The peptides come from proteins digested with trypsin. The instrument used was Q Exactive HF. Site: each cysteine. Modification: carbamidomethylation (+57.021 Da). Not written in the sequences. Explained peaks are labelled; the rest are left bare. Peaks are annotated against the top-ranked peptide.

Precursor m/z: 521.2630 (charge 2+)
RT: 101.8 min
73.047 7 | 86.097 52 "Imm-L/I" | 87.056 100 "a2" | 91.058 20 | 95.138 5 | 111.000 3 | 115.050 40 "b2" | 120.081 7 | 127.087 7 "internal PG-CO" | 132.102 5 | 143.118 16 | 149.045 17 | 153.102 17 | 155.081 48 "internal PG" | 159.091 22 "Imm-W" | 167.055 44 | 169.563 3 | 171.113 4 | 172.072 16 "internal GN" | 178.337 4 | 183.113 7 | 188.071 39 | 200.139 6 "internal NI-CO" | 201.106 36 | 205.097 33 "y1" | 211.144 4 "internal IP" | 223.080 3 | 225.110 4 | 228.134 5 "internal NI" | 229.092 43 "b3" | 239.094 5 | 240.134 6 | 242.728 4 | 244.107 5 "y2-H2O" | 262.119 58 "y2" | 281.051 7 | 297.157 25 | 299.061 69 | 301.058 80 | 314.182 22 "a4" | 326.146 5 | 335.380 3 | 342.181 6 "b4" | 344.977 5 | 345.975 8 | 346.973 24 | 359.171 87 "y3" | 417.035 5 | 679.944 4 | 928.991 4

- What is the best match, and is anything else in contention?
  {"GGNIPMIPGW": "high"}

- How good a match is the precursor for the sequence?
  +0.1 ppm, based on a calculated m/z of 521.2629.

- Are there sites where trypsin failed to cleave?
  There are none.

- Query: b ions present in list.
  b2, b3 and b4.